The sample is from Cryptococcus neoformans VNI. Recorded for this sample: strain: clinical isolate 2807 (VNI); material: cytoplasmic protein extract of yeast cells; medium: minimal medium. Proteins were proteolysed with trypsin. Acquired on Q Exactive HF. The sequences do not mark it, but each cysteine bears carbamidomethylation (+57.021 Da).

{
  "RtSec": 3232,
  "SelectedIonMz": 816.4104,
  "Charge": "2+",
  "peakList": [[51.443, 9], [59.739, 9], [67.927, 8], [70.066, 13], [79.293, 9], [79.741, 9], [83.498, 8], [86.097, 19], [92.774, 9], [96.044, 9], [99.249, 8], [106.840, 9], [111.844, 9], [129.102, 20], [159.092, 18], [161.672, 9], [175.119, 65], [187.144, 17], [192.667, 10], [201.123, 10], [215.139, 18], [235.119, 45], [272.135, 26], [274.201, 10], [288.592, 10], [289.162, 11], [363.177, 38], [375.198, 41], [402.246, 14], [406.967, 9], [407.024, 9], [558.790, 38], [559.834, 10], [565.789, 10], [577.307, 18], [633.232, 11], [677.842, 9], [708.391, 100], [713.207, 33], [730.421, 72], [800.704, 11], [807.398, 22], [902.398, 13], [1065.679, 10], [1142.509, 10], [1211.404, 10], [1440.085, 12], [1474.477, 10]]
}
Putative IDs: {"VTWERDDGTVAINR": "high"}
Elemental formula: C69H110N22O24; Precursor mass error: -0.1 ppm; Share of listed intensity explained: 35%; Cleavages seen: 6 of 13; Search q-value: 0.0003; Taxon: Cryptococcus neoformans
Explained peaks: 175.119 = y1 +R; 289.162 = y2 +N; 402.246 = y3 +I; 730.421 = y7; 558.790 = y10++ +RDD; 201.123 = b2 +VT; 902.398 = b7; 272.135 = y2-NH3; 1142.509 = b10-NH3; 807.398 = precursor-H2O++; 86.097 = L/I immonium; 159.092 = W immonium